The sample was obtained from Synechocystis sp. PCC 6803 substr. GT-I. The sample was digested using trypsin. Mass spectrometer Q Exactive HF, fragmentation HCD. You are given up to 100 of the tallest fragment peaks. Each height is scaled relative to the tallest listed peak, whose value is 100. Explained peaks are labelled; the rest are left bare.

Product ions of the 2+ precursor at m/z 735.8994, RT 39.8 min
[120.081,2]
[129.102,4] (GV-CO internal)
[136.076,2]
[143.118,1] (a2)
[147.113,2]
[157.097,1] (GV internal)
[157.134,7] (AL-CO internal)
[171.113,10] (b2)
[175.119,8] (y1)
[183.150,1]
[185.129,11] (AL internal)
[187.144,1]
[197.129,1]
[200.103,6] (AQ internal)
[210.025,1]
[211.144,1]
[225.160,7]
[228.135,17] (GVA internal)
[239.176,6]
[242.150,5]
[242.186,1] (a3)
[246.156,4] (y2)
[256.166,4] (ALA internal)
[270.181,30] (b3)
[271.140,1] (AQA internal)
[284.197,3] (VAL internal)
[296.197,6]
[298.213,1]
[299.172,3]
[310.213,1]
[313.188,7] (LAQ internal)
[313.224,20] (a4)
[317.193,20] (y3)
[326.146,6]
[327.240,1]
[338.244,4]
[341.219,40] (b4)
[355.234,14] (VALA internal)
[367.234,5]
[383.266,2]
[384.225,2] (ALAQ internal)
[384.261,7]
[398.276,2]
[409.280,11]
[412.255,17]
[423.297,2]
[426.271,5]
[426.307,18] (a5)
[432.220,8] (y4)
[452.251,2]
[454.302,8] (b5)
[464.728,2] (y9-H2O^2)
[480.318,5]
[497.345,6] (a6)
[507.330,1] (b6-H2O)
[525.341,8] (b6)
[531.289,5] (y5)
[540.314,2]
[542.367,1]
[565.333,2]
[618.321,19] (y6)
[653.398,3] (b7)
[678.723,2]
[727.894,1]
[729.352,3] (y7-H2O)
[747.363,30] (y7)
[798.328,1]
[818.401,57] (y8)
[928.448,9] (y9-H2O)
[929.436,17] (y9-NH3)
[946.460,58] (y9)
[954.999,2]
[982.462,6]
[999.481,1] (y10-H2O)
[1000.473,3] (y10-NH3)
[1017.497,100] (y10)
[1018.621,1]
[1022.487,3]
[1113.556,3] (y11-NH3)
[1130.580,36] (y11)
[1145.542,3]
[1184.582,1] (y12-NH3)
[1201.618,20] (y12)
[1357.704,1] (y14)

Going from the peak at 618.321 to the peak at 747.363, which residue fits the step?
The step is 129.042; glutamate (E) has residue mass 129.043 and matches it.

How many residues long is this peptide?
It contains 15 residues.

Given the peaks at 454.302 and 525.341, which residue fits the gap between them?
Peak-to-peak difference 71.039; matches alanine (A), residue mass 71.037.

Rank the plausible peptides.
LGVALAQAESVDAAR
Assignment confidence: 0.99
Lower-ranked matches: nothing close

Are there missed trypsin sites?
No, none.

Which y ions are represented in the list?
y1, y2, y3, y4, y5, y6, y7, y8, y9, y10, y11, y12 and y14.

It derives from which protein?
Formate-dependent phosphoribosylglycinamide formyltransferase (purT, Q55336), residues 362 to 376.

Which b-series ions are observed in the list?
b2, b3, b4, b5, b6 and b7.